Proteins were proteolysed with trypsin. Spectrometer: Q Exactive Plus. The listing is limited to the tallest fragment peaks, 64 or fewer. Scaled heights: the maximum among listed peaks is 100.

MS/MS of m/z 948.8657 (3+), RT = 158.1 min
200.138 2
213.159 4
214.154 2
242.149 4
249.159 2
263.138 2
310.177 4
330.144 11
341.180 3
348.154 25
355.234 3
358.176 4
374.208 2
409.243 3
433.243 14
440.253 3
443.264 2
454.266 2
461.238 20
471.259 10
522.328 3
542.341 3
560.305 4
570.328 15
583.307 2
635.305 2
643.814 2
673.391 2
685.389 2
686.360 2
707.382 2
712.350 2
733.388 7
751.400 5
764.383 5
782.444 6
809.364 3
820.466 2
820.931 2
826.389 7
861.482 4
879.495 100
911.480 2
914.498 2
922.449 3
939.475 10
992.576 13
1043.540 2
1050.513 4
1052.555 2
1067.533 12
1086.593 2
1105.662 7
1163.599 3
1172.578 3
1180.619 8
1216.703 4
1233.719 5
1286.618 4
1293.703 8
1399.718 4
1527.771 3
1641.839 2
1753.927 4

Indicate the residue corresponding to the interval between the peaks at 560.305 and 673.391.
The residue mass of leucine or isoleucine (L/I) is 113.084, which matches the gap of 113.086.

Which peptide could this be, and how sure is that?
VIPSYIPDKLEENIQLIPPYLVYK (very high, 99%)

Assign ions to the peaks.
y7 (879.495), internal PSY (348.154), internal IPSY (461.238), internal PPYLV (570.328), y8 (992.576), internal PSY-H2O (330.144), internal IPPY (471.259), y9 (1105.662), internal PPYLVY (733.388), y6 (782.444), y10 (1233.719), y10-NH3 (1216.703), internal PPY (358.176), y2 (310.177), b2 (213.159), b5 (560.305), y7++ (440.253), y4 (522.328), internal IQL (355.234), internal PDK (341.180), y3 (409.243), internal PDKLEE (712.350), internal YIP (374.208), internal PDKLE (583.307), b6 (673.391), internal IPDK (454.266), y18++ (1086.593), y5 (685.389)

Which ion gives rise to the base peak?
Peak at m/z 879.495, assigned y7: the last 7 residues (PPYLVYK), charge 1+.

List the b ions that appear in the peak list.
b2, b5 and b6.

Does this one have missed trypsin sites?
1, after K9.

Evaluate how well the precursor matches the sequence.
+1.0 ppm, based on a calculated m/z of 948.8648.